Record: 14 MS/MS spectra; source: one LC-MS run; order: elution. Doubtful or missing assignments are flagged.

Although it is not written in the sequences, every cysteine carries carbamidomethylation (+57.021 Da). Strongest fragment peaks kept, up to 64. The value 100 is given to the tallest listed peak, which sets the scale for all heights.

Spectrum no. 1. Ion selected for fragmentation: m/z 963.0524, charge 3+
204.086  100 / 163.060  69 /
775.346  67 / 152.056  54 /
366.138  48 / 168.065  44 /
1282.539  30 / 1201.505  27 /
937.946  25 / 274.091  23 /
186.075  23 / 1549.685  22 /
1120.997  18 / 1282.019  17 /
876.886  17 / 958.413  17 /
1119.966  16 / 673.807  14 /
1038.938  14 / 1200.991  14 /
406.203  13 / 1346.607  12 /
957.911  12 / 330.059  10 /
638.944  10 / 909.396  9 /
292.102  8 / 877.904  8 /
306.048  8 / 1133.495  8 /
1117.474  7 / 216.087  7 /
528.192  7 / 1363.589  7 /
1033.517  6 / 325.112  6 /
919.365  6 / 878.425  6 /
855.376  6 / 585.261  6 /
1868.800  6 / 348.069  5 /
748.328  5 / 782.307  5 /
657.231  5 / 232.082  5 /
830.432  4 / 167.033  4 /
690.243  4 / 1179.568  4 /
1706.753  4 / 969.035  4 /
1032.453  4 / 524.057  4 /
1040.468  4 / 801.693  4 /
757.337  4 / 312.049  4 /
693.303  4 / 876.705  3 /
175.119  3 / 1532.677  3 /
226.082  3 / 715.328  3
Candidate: NVTLHCTDGSSR, glycosylated (about 1541 Da of glycan, composition uncertain) - probable, 90%
Measured neutral mass: 2886.135 Da
Explained peaks: 168.07 ox HexNAc-2H2O; 175.12 y1; 186.08 ox HexNAc-H2O; 204.09 ox HexNAc; 366.14 ox HexHexNAc; 406.20 y4; 528.19 ox Hex2HexNAc; 638.94 Y3³⁺; 673.81 Y0²⁺; 775.35 Y1²⁺; 782.31 y7; 876.89 Y2²⁺; 919.37 y8; 957.91 Y3²⁺; 958.41 Y3²⁺ 13C; 1032.45 y9; 1038.94 Y4²⁺; 1119.97 Y5²⁺; 1133.50 y10; 1346.61 Y0; 1549.69 Y1

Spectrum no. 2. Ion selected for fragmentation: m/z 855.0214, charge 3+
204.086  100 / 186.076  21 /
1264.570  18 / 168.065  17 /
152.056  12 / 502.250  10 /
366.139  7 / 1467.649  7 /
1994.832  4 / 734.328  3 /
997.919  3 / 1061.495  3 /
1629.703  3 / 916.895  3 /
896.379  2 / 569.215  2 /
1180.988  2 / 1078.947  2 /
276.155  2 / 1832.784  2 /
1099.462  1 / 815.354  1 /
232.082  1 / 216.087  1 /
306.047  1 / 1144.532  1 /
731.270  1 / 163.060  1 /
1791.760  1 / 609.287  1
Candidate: VN(+1501.56)CSVPEEK - probable, 90%
Bond coverage: 2 of 8 | Measured neutral mass: 2562.042 Da | Order not shown by the fragments: V1-V5, P6-E7, E8-K9
Explained peaks: 168.07 ox HexNAc-2H2O; 186.08 ox HexNAc-H2O; 204.09 ox HexNAc; 276.16 y2; 366.14 ox HexHexNAc; 502.25 y4; 734.33 Y2²⁺; 815.35 Y3²⁺; 896.38 Y4²⁺; 1061.50 Y0; 1264.57 Y1; 1467.65 Y2; 1629.70 Y3; 1791.76 Y4

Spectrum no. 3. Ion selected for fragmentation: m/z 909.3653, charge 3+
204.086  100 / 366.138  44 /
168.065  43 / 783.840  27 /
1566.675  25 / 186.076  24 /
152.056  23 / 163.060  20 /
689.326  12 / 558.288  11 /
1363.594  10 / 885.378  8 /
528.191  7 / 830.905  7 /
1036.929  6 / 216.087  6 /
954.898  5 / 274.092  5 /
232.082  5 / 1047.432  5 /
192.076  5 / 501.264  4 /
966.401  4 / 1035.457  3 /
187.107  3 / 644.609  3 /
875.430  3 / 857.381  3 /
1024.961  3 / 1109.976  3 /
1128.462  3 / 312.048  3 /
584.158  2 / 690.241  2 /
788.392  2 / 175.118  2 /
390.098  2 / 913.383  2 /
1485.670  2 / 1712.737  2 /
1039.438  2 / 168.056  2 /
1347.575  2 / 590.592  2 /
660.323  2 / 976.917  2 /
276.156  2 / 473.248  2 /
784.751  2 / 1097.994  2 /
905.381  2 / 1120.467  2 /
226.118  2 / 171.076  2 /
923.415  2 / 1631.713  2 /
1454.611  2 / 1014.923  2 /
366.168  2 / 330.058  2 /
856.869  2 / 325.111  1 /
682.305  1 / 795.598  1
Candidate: DVNCSVMGPQEK carrying about 1362 Da of N-glycan of unsettled composition - probable, 90%
Measured neutral mass: 2725.074 Da
Explained peaks: 168.07 ox HexNAc-2H2O; 186.08 ox HexNAc-H2O; 187.11 a2; 204.09 ox HexNAc; 226.12 int PQ; 276.16 y2; 366.14 ox HexHexNAc; 501.26 y4; 528.19 ox Hex2HexNAc; 558.29 y5; 590.59 Y2³⁺; 644.61 Y3³⁺; 682.31 Y0²⁺; 689.33 y6; 783.84 Y1²⁺; 788.39 y7; 856.87 Y1+Fuc²⁺; 875.43 y8; 885.38 Y2²⁺; 966.40 Y3²⁺; 1035.46 y9; 1047.43 Y4²⁺; 1128.46 Y5²⁺; 1363.59 Y0; 1566.68 Y1; 1712.74 Y1+Fuc

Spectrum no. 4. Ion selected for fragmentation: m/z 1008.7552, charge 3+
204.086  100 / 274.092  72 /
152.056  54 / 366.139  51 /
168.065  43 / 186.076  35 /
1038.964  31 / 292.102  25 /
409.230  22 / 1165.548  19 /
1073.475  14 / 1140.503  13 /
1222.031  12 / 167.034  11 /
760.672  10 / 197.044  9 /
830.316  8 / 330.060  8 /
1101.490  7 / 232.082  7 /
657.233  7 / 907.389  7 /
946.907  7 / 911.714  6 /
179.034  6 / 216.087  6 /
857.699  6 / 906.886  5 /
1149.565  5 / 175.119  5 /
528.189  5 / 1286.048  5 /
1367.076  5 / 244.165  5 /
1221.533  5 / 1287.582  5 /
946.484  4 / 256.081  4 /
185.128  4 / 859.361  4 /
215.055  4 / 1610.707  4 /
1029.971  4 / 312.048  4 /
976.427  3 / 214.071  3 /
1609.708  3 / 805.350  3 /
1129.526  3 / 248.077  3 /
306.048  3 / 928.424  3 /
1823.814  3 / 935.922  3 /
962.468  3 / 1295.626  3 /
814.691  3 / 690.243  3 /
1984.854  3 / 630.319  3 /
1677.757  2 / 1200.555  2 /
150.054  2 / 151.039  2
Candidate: not identified
Measured neutral mass: 3023.244 Da

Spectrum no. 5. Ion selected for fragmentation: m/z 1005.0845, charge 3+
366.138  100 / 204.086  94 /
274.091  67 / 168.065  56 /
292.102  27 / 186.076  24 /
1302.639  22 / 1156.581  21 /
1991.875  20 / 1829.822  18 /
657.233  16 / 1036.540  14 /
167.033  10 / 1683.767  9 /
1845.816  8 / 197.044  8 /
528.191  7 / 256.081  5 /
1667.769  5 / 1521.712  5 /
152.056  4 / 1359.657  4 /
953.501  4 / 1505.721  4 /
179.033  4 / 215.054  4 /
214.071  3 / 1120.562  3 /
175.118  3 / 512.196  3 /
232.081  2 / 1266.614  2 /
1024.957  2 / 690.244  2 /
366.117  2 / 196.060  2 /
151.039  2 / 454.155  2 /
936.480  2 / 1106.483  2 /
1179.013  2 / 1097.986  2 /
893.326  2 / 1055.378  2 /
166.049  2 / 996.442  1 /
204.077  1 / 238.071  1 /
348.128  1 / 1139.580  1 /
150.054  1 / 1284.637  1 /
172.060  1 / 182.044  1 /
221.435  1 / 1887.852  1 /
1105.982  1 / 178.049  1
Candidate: no confident match
Measured neutral mass: 3012.232 Da

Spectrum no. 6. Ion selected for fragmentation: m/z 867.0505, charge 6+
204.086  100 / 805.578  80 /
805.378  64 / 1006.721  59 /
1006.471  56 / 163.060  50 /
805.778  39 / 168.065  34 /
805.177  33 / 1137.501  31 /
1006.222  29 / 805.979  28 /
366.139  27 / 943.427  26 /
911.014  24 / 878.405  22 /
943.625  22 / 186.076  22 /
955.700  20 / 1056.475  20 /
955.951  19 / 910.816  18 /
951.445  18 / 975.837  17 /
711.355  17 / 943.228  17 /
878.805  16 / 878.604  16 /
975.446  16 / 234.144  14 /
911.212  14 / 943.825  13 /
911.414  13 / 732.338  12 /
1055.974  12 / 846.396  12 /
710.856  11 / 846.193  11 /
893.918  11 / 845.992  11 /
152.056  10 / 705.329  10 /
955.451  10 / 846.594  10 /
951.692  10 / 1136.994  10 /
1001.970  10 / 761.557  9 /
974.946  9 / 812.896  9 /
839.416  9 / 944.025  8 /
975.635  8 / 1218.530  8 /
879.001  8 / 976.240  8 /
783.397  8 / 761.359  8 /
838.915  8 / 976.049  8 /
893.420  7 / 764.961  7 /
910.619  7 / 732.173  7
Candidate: no peptide assigned
Measured neutral mass: 5196.259 Da

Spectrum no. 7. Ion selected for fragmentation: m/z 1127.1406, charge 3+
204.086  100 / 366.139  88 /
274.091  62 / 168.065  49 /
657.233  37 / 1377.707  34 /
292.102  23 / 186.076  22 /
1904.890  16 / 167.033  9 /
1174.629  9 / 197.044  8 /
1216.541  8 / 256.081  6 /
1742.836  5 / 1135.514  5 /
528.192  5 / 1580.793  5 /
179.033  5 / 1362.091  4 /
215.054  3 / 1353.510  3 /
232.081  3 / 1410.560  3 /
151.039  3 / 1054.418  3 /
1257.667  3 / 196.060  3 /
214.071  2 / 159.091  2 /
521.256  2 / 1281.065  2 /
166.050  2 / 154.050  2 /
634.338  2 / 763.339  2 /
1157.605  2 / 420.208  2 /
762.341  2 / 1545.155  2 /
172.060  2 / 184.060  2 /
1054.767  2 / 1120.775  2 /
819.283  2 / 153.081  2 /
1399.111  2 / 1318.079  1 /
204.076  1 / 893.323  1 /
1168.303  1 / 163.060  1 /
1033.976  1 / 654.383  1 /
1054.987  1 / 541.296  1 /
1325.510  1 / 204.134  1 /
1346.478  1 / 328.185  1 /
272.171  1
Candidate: IVDVN(+2204.77)LTSEGK - probable, 90%
Bond coverage: 5 of 10 | Measured neutral mass: 3378.400 Da | Order not shown by the fragments: I1-D3, V4-N5, S8-E9, G10-K11
Explained peaks: 168.07 ox HexNAc-2H2O; 186.08 ox HexNAc-H2O; 204.09 ox HexNAc; 204.13 y2; 274.09 ox NeuAc-H2O; 292.10 ox NeuAc; 328.19 b3; 366.14 ox HexHexNAc; 420.21 y4; 521.26 y5; 528.19 ox Hex2HexNAc; 541.30 b5; 634.34 y6; 654.38 b6; 657.23 ox HexHexNAcNeuAc; 1033.98 Y5²⁺; 1174.63 Y0; 1377.71 Y1; 1580.79 Y2; 1742.84 Y3; 1904.89 Y4

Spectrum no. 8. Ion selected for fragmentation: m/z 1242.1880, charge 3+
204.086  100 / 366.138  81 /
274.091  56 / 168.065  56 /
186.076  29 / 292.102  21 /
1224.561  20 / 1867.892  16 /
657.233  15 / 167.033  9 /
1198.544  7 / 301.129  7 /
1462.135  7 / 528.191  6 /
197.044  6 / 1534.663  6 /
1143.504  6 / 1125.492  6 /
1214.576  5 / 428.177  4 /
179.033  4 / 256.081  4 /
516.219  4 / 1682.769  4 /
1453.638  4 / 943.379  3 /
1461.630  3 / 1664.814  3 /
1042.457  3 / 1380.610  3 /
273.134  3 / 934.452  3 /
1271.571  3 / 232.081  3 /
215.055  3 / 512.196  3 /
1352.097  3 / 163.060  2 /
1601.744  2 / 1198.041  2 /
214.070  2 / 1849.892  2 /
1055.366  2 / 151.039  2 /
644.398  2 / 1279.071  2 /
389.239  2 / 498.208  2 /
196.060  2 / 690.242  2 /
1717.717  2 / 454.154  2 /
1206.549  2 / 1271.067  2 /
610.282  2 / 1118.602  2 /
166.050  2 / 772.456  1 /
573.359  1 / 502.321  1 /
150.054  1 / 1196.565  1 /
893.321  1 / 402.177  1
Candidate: ETN(+2059.73)TTSQMQAALLEK - probable, 90%
Bond coverage: 5 of 14 | Measured neutral mass: 3723.542 Da | Order not shown by the fragments: E1-M8, L13-K15
Explained peaks: 168.07 ox HexNAc-2H2O; 186.08 ox HexNAc-H2O; 204.09 ox HexNAc; 274.09 ox NeuAc-H2O; 292.10 ox NeuAc; 366.14 ox HexHexNAc; 389.24 y3; 402.18 int MQAA; 428.18 b4-H2O; 502.32 y4; 512.20 ox HexHexNAcFuc; 528.19 ox Hex2HexNAc; 573.36 y5; 644.40 y6; 657.23 ox HexHexNAcNeuAc; 772.46 y7; 934.45 Y1²⁺; 1198.04 Y4²⁺; 1279.07 Y5²⁺; 1664.81 Y0; 1867.89 Y1

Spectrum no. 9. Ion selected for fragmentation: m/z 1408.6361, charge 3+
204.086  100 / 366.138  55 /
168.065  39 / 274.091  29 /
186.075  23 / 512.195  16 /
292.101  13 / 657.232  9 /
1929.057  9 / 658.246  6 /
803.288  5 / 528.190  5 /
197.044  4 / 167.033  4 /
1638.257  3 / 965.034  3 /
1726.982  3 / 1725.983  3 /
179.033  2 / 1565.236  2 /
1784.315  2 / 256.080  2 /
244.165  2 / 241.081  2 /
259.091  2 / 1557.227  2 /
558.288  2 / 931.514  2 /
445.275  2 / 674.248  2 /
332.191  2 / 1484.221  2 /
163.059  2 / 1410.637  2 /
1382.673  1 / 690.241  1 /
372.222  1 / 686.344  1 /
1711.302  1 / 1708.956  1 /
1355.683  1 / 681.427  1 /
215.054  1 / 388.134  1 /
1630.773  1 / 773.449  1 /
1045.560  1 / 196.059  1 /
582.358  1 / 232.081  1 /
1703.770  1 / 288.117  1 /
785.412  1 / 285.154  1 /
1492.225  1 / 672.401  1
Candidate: GLNIALVNGTTGAVLGQK plus an N-glycan near 2497 Da; its composition is open, taking the precursor as the M+1 isotope peak - probable, 90%
Measured neutral mass: 4222.886 Da
Explained peaks: 168.07 ox HexNAc-2H2O; 186.08 ox HexNAc-H2O; 204.09 ox HexNAc; 274.09 ox NeuAc-H2O; 285.15 b3; 292.10 ox NeuAc; 332.19 y3; 366.14 ox HexHexNAc; 445.28 y4; 512.20 ox HexHexNAcFuc; 528.19 ox Hex2HexNAc; 582.36 b6; 657.23 ox HexHexNAcNeuAc; 672.40 y7; 681.43 b7; 773.45 y8; 931.51 y10; 965.03 Y1²⁺; 1045.56 y11; 1725.98 Y0; 1726.98 Y0 13C; 1929.06 Y1

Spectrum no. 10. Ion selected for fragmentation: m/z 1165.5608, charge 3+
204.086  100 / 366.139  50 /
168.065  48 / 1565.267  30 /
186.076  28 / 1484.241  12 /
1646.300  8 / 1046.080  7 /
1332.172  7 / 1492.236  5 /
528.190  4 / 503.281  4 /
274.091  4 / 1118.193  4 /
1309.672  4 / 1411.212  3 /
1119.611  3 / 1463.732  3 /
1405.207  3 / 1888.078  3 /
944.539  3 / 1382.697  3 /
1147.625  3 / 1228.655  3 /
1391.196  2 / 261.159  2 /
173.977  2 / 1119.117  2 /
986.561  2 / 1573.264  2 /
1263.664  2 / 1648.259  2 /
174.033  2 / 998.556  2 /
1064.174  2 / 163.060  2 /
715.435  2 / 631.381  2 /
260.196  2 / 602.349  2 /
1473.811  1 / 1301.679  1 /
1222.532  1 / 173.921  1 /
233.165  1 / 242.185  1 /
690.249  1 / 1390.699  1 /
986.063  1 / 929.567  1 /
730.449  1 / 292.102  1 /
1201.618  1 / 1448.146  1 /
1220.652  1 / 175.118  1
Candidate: IFLKEVNDTLLVNELK plus an N-glycan near 1607 Da; its composition is open - probable, 90%
Measured neutral mass: 3493.661 Da
Explained peaks: 168.07 ox HexNAc-2H2O; 186.08 ox HexNAc-H2O; 204.09 ox HexNAc; 233.17 a2; 242.19 y2-H2O; 260.20 y2; 261.16 b2; 366.14 ox HexHexNAc; 503.28 y4; 528.19 ox Hex2HexNAc; 602.35 y5; 631.38 b5; 715.44 y6; 730.45 b6; 929.57 y8; 944.54 Y0²⁺; 1046.08 Y1²⁺; 1119.12 Y1+Fuc²⁺; 1119.61 Y1+Fuc²⁺ 13C; 1147.63 Y2²⁺; 1220.65 Y2+Fuc²⁺; 1228.66 Y3²⁺; 1309.67 Y4²⁺; 1390.70 Y5²⁺; 1391.20 Y5²⁺ 13C; 1888.08 Y0

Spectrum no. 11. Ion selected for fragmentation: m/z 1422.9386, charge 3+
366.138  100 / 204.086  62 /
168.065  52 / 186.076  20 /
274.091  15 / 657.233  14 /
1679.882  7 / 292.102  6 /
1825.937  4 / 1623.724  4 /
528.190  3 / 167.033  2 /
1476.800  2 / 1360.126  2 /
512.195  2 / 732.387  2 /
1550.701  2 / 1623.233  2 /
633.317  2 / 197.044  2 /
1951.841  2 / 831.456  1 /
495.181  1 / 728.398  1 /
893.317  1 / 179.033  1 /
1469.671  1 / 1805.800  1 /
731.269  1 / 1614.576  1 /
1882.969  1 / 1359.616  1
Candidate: VAN(+2790.00)LTFVVNSLDGK - probable, 90%
Bond coverage: 3 of 13 | Measured neutral mass: 4265.794 Da | Order not shown by the fragments: V1-F6, N9-K14
Explained peaks: 168.07 ox HexNAc-2H2O; 186.08 ox HexNAc-H2O; 204.09 ox HexNAc; 274.09 ox NeuAc-H2O; 292.10 ox NeuAc; 366.14 ox HexHexNAc; 512.20 ox HexHexNAcFuc; 528.19 ox Hex2HexNAc; 633.32 y6; 657.23 ox HexHexNAcNeuAc; 728.40 b7-NH3; 732.39 y7; 831.46 y8; 1476.80 Y0; 1679.88 Y1; 1825.94 Y1+Fuc; 1882.97 Y2

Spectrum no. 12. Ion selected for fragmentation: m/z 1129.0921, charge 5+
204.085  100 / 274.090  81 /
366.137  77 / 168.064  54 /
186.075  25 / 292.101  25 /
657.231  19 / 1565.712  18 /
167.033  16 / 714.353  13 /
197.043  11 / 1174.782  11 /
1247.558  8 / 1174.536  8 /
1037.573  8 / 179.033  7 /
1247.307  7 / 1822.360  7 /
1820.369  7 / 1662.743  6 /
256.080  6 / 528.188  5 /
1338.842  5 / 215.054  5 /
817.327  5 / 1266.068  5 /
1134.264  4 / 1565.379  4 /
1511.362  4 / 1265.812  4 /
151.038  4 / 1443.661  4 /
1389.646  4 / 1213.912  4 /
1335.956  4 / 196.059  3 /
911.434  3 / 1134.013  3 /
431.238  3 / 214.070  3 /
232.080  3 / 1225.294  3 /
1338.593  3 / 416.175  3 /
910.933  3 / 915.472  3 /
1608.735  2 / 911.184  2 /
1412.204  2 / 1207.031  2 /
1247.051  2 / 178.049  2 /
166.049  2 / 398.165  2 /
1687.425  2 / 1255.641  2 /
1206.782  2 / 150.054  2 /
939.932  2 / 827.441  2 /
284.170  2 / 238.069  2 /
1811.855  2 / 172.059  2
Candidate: GGETAQSADPQWEQLNNKN(+2204.77)LSMPLLPADFHK - probable, 90%
Bond coverage: 8 of 30 | Measured neutral mass: 5640.424 Da | Order not shown by the fragments: G1-A5, Q6-D9, P10-L20, S21-M22, P23-L24, P26-D28, H30-K31
Explained peaks: 168.06 ox HexNAc-2H2O; 186.08 ox HexNAc-H2O; 204.09 ox HexNAc; 274.09 ox NeuAc-H2O; 284.17 y2; 292.10 ox NeuAc; 366.14 ox HexHexNAc; 398.17 b5-H2O; 416.18 b5; 431.24 y3; 528.19 ox Hex2HexNAc; 657.23 ox HexHexNAcNeuAc; 714.35 y6; 817.33 b9; 827.44 y7; 1037.57 y9; 1213.91 Y1³⁺; 1255.64 y11; 1389.65 Y4³⁺; 1443.66 Y5³⁺; 1820.37 Y1²⁺

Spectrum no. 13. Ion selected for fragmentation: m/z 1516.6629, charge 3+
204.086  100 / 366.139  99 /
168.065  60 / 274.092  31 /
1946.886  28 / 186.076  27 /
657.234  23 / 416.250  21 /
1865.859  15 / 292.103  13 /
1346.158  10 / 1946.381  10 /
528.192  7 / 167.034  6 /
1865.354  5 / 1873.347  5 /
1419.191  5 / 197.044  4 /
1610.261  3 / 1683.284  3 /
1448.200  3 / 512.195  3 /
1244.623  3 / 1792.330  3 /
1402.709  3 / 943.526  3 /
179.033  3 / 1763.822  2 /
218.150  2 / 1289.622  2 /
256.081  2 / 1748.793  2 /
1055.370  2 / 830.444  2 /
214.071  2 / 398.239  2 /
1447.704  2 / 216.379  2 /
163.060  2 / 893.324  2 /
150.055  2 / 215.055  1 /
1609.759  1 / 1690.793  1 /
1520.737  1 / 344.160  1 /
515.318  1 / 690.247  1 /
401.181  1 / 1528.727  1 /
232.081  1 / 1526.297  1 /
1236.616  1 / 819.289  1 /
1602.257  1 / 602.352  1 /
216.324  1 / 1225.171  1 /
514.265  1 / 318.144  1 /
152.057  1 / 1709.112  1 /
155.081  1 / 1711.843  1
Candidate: GPYTLQGLLGCELGPDN(+2059.73)TSVPTAK - probable, 90%
Bond coverage: 10 of 23 | Measured neutral mass: 4546.967 Da | Order not shown by the fragments: G1-P2, T4-L8, G10-E12, G14-T18, P21-T22, A23-K24
Explained peaks: 155.08 b2; 168.07 ox HexNAc-2H2O; 186.08 ox HexNAc-H2O; 204.09 ox HexNAc; 218.15 y2; 274.09 ox NeuAc-H2O; 292.10 ox NeuAc; 318.14 b3; 366.14 ox HexHexNAc; 398.24 y4-H2O; 401.18 b4-H2O; 416.25 y4; 512.20 ox HexHexNAcFuc; 514.27 b5-H2O; 515.32 y5; 528.19 ox Hex2HexNAc; 602.35 y6; 657.23 ox HexHexNAcNeuAc; 830.44 b8; 943.53 b9; 1244.62 Y0²⁺; 1289.62 b12; 1346.16 Y1²⁺; 1402.71 b13; 1419.19 Y1+Fuc²⁺; 1447.70 Y2²⁺; 1448.20 Y2²⁺ 13C; 1520.74 Y2+Fuc²⁺; 1528.73 Y3²⁺; 1609.76 Y4²⁺; 1610.26 Y4²⁺ 13C; 1690.79 Y5²⁺

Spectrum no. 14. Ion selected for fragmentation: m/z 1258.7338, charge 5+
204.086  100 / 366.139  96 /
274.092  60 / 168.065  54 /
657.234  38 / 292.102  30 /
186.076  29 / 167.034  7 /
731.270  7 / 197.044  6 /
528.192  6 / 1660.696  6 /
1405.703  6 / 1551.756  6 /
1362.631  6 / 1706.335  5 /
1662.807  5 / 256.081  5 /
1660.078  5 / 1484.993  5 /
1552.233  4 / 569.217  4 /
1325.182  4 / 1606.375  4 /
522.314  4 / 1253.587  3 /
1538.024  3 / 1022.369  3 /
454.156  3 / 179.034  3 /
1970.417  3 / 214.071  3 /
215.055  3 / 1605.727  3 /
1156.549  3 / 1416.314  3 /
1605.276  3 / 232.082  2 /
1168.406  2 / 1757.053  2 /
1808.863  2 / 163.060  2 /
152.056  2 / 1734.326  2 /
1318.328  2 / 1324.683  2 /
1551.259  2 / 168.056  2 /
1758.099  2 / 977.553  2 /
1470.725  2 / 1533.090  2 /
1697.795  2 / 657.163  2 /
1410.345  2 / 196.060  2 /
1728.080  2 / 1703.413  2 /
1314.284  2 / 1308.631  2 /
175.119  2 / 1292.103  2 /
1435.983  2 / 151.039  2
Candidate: no confident match
Measured neutral mass: 6288.633 Da

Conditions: Tissue samples come in paired C and N pieces from nine donors (G2–G10), possibly cancer and adjacent normal tissue. Plasma and RB samples were processed in triplicate with additional pretreatment variants (SMSC, RPR). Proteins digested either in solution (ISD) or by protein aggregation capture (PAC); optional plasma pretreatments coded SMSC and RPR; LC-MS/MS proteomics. The proteins underwent trypsin digestion. Method used for fragmentation: HCD.